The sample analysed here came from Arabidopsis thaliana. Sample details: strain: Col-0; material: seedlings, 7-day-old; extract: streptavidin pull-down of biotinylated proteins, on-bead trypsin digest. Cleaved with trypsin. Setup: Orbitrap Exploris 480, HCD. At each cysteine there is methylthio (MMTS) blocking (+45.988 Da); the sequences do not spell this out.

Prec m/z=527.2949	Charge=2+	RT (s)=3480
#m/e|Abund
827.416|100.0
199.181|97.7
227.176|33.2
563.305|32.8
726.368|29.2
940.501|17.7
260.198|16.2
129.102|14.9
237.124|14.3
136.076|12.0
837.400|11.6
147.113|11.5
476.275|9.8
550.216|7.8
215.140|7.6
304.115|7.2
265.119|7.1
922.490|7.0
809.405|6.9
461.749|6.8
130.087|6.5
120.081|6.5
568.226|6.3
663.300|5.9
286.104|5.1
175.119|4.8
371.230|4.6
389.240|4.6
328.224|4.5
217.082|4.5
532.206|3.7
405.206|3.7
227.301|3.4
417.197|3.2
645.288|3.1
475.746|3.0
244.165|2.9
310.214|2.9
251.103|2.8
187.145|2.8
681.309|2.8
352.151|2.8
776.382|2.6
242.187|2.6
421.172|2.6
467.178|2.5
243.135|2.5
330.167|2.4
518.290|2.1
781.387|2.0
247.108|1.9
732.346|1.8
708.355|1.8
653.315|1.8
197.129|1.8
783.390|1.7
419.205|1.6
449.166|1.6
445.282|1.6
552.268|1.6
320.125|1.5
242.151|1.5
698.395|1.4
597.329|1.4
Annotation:
- 129.102: y_1-H2O
- 130.087: y_1-NH3
- 136.076: Y immonium
- 147.113: y_1
- 187.145: internal LT-CO
- 197.129: internal LT-H2O
- 199.181: a_2
- 215.140: internal LT
- 217.082: internal SE
- 227.176: b_2
- 237.124: internal TY-CO
- 242.187: y_2-H2O
- 243.135: internal EL
- 247.108: internal TY-H2O
- 251.103: internal YS
- 260.198: y_2
- 265.119: internal TY
- 286.104: internal SSE-H2O
- 304.115: internal SSE
- 310.214: b_3-H2O
- 328.224: b_3
- 330.167: internal SEL
- 352.151: internal TYS
- 371.230: y_3-H2O
- 389.240: y_3
- 405.206: y_7-H2O++
- 417.197: internal SSEL
- 461.749: y_8-H2O++
- 467.178: internal YSSE
- 476.275: y_4
- 518.290: p-H2O++
- 563.305: y_5
- 708.355: y_6-H2O
- 726.368: y_6
- 776.382: b_7-H2O
- 809.405: y_7-H2O
- 827.416: y_7
- 922.490: y_8-H2O
- 940.501: y_8
Peptide call: LLTYSSELK
Probability: 99%
Modified residues: none
Molecular formula: C48H80N10O16
Intensity explained: 86%
Precursor neutral mass: 1052.575 Da
Stretches of unproven order: none